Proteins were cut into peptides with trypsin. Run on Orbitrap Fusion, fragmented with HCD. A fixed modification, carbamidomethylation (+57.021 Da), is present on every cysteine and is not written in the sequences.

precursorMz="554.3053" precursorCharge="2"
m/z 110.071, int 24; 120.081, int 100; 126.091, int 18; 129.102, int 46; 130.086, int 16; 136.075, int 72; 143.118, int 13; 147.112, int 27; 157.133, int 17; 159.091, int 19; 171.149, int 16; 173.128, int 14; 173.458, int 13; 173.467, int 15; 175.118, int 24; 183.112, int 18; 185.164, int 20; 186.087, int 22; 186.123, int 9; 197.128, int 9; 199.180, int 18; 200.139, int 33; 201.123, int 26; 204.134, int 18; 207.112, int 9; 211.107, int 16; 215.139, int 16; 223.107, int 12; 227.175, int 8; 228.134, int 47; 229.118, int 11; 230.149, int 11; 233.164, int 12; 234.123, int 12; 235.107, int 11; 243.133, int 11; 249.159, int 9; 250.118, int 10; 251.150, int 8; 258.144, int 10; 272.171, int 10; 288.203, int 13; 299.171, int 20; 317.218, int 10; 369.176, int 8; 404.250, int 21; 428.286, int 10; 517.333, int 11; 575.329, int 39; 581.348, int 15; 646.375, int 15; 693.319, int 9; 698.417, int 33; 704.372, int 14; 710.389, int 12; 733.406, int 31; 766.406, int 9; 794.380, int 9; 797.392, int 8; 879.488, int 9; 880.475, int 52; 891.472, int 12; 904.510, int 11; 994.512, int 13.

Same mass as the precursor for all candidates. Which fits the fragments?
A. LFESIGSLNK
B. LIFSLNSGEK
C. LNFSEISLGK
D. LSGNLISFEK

Answer: C (LNFSEISLGK).

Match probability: 99%
Fragment assignments:
147.11  y1
204.13  y2
317.22  y3
404.25  y4
517.33  y5
646.38  y6
733.41  y7
880.48  y8
994.51  y9
228.13  b2
129.10  y1-18
130.09  y1-17
186.12  y2-18
211.11  b2-17
200.14  a2
258.14  internal SLG
120.08  imm F